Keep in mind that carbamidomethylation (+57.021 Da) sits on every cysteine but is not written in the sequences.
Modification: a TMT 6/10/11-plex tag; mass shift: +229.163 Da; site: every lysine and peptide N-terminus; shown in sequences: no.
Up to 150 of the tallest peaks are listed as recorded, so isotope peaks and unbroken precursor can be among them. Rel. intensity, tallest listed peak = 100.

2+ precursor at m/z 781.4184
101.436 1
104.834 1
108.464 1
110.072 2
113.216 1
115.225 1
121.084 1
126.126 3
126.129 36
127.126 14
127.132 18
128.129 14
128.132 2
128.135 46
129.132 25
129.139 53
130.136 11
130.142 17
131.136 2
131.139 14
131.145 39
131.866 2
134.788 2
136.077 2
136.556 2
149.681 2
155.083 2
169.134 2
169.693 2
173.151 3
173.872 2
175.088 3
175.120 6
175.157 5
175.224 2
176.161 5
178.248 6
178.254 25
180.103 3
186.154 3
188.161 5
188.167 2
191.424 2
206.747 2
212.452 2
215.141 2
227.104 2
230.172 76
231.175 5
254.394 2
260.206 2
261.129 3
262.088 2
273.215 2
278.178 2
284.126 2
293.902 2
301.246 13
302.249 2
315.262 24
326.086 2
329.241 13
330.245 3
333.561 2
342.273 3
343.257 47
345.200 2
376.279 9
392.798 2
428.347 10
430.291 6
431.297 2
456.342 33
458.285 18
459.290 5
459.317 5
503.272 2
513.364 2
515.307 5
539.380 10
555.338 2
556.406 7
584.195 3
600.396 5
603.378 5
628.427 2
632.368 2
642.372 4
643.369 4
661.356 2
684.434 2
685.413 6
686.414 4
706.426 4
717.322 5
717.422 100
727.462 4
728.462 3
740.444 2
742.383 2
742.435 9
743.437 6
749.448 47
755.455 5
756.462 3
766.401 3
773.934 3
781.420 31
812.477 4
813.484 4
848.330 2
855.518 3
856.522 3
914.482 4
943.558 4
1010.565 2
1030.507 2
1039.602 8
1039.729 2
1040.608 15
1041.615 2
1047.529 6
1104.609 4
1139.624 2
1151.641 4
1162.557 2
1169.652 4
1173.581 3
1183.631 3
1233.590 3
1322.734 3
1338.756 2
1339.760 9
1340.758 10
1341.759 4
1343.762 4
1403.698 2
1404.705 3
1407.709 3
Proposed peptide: VADQAAEW[Oxidation]GITR 0.40; or other 0.60
Annotation: whole tag at 230.17, reporter ion at 129.14, reporter ion at 128.14, reporter ion at 131.15, reporter ion at 126.13, precursor^2+ at 781.42, reporter ion at 129.13, reporter ion at 127.13, reporter ion at 130.14, reporter ion at 131.14, reporter ion at 128.13, reporter ion at 127.13, a1 at 301.25, b1 at 329.24, reporter ion at 130.14, y9 at 1047.53, y1 at 175.12, b3 at 515.31, whole tag M+1 at 231.18, b4 at 643.37, b7 at 914.48, y11 at 1233.59, b1 M+1 at 330.25, b9 at 1173.58, reporter ion at 126.13, y10 at 1162.56, a1 M+1 at 302.25, y9-NH3 at 1030.51, reporter ion at 128.13, reporter ion at 131.14

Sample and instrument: The sample was sourced from Desulfitobacterium hafniense DCB-2. The enzyme used for digestion was trypsin. Note that the data were acquired on Orbitrap Fusion Lumos with HCD fragmentation.